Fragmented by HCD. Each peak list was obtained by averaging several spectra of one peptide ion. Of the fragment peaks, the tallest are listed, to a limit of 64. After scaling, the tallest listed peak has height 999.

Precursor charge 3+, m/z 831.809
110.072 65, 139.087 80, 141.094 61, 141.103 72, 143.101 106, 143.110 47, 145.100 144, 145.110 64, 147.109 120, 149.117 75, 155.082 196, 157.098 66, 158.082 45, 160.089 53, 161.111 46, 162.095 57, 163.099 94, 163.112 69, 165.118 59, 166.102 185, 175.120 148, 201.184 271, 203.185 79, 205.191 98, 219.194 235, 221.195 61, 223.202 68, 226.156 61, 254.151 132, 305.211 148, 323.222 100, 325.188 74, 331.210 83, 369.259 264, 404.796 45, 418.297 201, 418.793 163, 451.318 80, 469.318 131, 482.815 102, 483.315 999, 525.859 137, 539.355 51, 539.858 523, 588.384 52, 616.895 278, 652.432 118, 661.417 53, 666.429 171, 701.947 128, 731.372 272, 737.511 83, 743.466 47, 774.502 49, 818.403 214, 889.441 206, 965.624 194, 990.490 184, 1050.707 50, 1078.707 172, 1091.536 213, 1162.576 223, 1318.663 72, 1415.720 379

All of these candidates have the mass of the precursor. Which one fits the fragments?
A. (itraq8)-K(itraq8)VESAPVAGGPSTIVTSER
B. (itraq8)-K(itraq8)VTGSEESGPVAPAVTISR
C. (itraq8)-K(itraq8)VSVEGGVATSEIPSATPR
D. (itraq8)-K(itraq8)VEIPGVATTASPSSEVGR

The answer is D.

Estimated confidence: almost certain, 99%
What each peak is:
* 175.120 = y1
* 331.210 = y3
* 731.372 = y7
* 818.403 = y8
* 889.441 = y9
* 990.490 = y10
* 1091.536 = y11
* 1162.576 = y12
* 1318.663 = y14
* 1415.720 = y15
* 737.511 = b1
* 369.259 = b1(2+)
* 418.793 = b2(2+)
* 965.624 = b3
* 483.315 = b3(2+)
* 1078.707 = b4
* 539.858 = b4(2+)
* 588.384 = b5(2+)
* 616.895 = b6(2+)
* 666.429 = b7(2+)
* 701.947 = b8(2+)
* 743.466 = b9-H2O(2+)
* 1050.707 = a4
* 155.082 = internal PG
* 157.098 = internal GV
* 254.151 = internal PGV
* 325.188 = internal PGVA
* 305.211 = tag ion